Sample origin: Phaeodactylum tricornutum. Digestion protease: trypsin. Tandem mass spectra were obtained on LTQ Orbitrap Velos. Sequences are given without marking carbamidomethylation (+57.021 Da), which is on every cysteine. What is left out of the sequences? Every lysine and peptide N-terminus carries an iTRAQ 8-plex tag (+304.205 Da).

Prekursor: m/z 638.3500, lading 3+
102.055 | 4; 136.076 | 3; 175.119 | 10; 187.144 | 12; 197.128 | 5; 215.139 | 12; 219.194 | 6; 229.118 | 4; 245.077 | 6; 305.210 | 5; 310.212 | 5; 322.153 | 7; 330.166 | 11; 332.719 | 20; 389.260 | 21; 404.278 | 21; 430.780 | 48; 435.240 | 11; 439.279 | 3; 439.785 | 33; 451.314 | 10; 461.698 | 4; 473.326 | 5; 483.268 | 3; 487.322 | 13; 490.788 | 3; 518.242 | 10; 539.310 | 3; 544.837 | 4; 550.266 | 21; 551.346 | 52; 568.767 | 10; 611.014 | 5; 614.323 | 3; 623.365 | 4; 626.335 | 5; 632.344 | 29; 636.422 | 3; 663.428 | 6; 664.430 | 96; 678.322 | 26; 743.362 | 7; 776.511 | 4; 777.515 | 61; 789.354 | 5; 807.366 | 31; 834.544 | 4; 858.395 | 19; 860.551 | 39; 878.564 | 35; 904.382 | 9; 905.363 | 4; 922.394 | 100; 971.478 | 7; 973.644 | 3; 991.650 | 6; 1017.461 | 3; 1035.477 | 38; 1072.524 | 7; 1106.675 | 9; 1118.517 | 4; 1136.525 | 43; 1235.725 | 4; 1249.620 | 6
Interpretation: VFLLTLDEQDLM[+15.9949]R (high, 99%)
Modified residues: oxidation on M12; Mass error: -0.0 ppm; Bond coverage: 12 of 12; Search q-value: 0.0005; From protein: Uncharacterized protein (PHATRDRAFT_49027, B7G989); Residues: 321-333; Protein's organism: Phaeodactylum tricornutum
Fragment annotation:
  175.12 y1
  322.15 y2
  435.24 y3
  550.27 y4
  678.32 y5
  807.37 y6
  922.39 y7
  461.70 y7^2
  1035.48 y8
  518.24 y8^2
  1136.53 y9
  568.77 y9^2
  1249.62 y10
  404.28 b1
  551.35 b2
  664.43 b3
  777.52 b4
  878.56 b5
  991.65 b6
  1106.68 b7
  1235.73 b8
  614.32 y5-CH4SO
  789.35 y6-H2O
  858.40 y7-CH4SO
  904.38 y7-H2O
  905.36 y7-NH3
  971.48 y8-CH4SO
  1017.46 y8-H2O
  1072.52 y9-CH4SO
  1118.52 y9-H2O
  860.55 b5-H2O
  973.64 b6-H2O
  632.34 precursor-H2O^3
  187.14 int LT-CO
  197.13 int LT-H2O
  215.14 int LT
  229.12 int LD
  245.08 int DE
  330.17 int TLD
  102.06 imm. E
  305.21 intact tag